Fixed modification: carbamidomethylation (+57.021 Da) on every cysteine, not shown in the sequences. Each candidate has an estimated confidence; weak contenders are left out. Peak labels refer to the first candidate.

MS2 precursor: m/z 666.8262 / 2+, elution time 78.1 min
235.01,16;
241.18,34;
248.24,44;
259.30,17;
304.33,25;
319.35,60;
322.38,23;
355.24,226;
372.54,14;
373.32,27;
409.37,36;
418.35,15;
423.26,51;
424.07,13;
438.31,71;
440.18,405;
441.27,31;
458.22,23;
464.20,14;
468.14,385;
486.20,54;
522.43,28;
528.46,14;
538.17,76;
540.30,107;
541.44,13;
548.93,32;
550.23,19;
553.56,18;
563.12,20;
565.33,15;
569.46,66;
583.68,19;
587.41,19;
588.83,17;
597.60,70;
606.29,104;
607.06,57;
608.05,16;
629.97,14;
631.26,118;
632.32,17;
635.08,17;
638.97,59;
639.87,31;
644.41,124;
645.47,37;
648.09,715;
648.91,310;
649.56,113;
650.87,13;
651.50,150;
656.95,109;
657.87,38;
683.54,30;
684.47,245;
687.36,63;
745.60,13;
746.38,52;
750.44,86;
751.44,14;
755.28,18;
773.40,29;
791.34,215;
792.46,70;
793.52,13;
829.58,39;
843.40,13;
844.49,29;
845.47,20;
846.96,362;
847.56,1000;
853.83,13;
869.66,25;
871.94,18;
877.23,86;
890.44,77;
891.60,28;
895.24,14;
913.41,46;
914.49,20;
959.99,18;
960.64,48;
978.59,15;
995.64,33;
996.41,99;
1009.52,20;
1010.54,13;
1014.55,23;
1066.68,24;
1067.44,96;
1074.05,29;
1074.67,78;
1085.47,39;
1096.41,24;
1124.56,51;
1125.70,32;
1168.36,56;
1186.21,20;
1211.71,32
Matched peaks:
mz,ion
847.56,y7
468.14,b4-H2O
684.47,y6
355.24,b3-H2O
631.26,b5-H2O
649.56,b5
877.23,b7-H2O
1074.67,y9
438.31,y4
569.46,y5
486.20,b4
746.38,b6-H2O
960.64,y8
829.58,y7-H2O
241.18,b2-H2O
373.32,b3
458.22,a4
Candidate peptides:
#1 EENIYDMLATK[+6.0201], confident
Elemental formula: C51[13C]6H91N13O21S
Calculated monoisotopic mass: 1331.6374 Da
Share of listed intensity explained: 35%
Protein match: T-complex protein 1 subunit theta (CCT8, P47079)
Position in protein: 514-524
Neutral mass: 1331.638 Da
Order not shown by the fragments: L8-K11

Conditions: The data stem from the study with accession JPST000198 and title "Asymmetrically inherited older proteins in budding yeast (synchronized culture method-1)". The sample was taken from Saccharomyces cerevisiae. Sample conditions: material: mother cells; treatment: alpha-factor synchronization; time: one cell cycle after G1 release; fraction: fraction 2. Protein digestion was performed with trypsin. Measurements were performed with LTQ Orbitrap as the instrument. Expect fragment mass errors of up to 0.5 m/z.